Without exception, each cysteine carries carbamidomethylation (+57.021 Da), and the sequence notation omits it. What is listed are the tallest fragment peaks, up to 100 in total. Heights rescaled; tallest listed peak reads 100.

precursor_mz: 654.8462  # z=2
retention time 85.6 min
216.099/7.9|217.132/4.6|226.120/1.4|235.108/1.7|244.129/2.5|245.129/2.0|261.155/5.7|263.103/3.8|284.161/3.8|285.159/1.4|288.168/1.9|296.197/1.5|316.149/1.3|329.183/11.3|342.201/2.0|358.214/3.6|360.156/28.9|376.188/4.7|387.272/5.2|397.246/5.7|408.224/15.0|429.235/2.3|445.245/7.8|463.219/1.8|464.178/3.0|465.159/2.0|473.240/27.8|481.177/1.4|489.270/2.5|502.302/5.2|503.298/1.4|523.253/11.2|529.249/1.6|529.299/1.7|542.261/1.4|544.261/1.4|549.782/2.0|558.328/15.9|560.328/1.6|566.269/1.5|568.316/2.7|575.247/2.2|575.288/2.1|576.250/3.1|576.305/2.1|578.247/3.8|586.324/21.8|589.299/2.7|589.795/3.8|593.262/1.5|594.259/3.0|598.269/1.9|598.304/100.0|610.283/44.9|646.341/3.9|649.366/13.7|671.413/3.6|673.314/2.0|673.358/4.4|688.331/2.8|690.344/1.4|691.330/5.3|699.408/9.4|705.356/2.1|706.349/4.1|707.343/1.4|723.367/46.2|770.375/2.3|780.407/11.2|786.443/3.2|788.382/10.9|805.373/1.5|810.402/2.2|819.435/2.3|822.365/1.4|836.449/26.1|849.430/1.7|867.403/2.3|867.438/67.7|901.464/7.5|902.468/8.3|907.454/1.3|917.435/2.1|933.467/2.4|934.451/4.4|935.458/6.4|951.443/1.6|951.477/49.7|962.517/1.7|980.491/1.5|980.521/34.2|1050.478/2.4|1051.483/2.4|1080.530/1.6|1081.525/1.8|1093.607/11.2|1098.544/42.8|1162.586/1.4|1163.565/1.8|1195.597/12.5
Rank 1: LPFDLLSDFNK
Confidence: secure
Formula: C62H93N13O18
Monoisotopic mass: 1307.6762 Da
Explained intensity: 68%
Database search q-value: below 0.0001
Order taken from the database: none
What each peak is:
217.13	int PF-CO
235.11	int FD-CO
244.13	y2-NH3
245.13	int PF
261.16	y2
263.10	int FD
316.15	int LSD
342.20	int DLL
358.21	b3
360.16	int PFD
376.19	int FDL
408.22	y3
429.24	int DLLS
445.25	a4
463.22	int LSDF
464.18	int SDFN
473.24	b4
489.27	int FDLL
523.25	y4
549.78	y9++
558.33	a5
568.32	b5-H2O
586.32	b5
589.30	y10-H2O++
589.80	y10-NH3++
593.26	y5-NH3
598.30	y10++
610.28	y5
646.34	parent-NH3++
671.41	a6
673.36	int PFDLLS
699.41	b6
705.36	y6-H2O
706.35	y6-NH3
723.37	y6
786.44	b7
819.44	y7-NH3
836.45	y7
901.46	b8
902.47	b8 isotope
933.47	y8-H2O
934.45	y8-NH3
951.48	y8
1080.53	y9-H2O
1081.53	y9-NH3
1098.54	y9
1162.59	b10
1195.60	y10

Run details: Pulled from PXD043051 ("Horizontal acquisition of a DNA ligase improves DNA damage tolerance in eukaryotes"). The sample analysed here came from Adineta vaga. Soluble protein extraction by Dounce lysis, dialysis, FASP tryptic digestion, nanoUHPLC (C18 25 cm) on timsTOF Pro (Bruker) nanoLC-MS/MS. Experimental condition: material: whole animal soluble protein extract. The proteins were cleaved with trypsin. For these measurements the instrument was timsTOF Pro.